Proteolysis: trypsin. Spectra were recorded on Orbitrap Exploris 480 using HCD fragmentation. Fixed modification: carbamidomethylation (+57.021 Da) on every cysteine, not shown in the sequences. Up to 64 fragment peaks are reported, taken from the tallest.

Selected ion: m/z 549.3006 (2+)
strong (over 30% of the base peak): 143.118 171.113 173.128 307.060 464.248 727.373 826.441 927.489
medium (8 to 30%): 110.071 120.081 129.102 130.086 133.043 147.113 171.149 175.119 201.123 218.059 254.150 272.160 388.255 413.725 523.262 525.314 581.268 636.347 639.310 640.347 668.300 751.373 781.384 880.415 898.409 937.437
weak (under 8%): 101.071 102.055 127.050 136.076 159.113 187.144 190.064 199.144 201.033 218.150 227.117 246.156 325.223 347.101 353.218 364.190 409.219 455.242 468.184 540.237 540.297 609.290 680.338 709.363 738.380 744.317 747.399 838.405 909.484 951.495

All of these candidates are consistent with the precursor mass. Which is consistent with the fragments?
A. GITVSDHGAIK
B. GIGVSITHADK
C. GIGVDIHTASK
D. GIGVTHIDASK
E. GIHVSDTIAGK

Answer: A

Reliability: almost certain, 99%
What each peak is: 110.071 is Imm-H, 129.102 is y1-H2O, 130.086 is y1-NH3, 143.118 is a2, 147.113 is y1, 171.113 is b2, 173.128 is int. TV-CO, 201.123 is int. TV, 254.150 is b3-H2O, 272.160 is b3, 353.218 is b4-H2O, 364.190 is y7++, 388.255 is y4, 413.725 is y8++, 455.242 is y9-H2O++, 464.248 is y9++, 525.314 is y5, 540.297 is p-H2O++, 640.347 is y6, 709.363 is y7-H2O, 727.373 is y7, 826.441 is y8, 838.405 is b9, 909.484 is y9-H2O, 927.489 is y9, 951.495 is b10
Looks chimeric with: CGEDLNYAR, 2+, precursor 549.24. Ions: 175.119 is y1, 218.059 is b2, 246.156 is y2, 347.101 is b3, 409.219 is y3, 523.262 is y4, 636.347 is y5, 751.373 is y6, 880.415 is y7, 937.437 is y8